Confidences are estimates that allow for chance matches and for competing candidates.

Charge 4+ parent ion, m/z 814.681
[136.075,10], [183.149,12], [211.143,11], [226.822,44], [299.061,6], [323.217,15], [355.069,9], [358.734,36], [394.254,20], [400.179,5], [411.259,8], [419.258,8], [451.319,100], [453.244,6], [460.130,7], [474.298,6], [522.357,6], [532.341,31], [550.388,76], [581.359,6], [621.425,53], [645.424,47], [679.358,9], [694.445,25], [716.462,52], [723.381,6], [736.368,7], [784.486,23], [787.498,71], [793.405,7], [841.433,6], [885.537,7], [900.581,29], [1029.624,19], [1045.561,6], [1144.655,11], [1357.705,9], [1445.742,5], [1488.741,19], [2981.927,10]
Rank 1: [TMTpro]-NLIAALEDNDDPIISPAGSC[Carbamidomethyl]TYAVK[TMTpro]
Probability correct: 99%
Not ruled out: none
Modified residues: a TMTpro tag on the N-terminus, carbamidomethylation on C20 and a TMTpro tag on K25; Share of listed intensity explained: 73%; Bond coverage: 16 of 24; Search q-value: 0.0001; Neutral mass: 3254.695 Da; Order not shown by the fragments: N9-D11, P12-S15, P16-S19
Matched peaks:
ion	m/z
imm(Y)	136.075
int(PI-CO)	183.149
int(PI)	211.143
int(PIIS)	411.259
b1	419.258
y1	451.319
int(DNDD)	460.130
b2	532.341
y2	550.388
y3	621.425
b3	645.424
y10 2+	679.358
b4	716.462
y4	784.486
b5	787.498
y5	885.537
b6	900.581
b7	1029.624
y6	1045.561
b8	1144.655
y10	1357.705
b11	1488.741

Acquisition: Digested with trypsin. Instrument: Orbitrap Fusion Lumos.